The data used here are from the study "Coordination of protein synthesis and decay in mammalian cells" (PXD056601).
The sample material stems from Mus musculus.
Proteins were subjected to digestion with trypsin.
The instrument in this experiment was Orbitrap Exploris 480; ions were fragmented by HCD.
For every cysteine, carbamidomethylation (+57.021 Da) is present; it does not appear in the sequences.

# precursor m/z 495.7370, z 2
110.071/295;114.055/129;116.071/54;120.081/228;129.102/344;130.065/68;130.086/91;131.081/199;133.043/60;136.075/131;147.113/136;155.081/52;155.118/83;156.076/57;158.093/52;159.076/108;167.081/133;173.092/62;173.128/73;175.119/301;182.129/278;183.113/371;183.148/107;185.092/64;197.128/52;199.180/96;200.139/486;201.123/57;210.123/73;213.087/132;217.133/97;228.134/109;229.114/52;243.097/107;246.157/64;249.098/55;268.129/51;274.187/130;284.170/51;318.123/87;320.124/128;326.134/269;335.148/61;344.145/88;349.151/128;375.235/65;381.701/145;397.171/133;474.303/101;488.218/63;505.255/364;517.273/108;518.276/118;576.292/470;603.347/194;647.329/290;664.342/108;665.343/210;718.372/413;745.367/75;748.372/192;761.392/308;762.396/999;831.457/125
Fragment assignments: y1 at 175.119 | y2 at 335.148 | y4 at 505.255 | y5 at 576.292 | y6 at 647.329 | y7 at 748.372 | b1 at 114.055 | b2 at 243.097 | b3 at 344.145 | y1-NH3 at 158.093 | y2-NH3 at 318.123 | b3-H2O at 326.134 | b4-H2O at 397.171 | imm C(cam) at 133.043
Best hit: (ac)-AETAAGLCR
Reliability: 99%
Molecular formula: C39H67N13O15S; Intensity explained: 25%; Bonds covered: 7 of 8; Order not fixed by the main ion series: G6-L7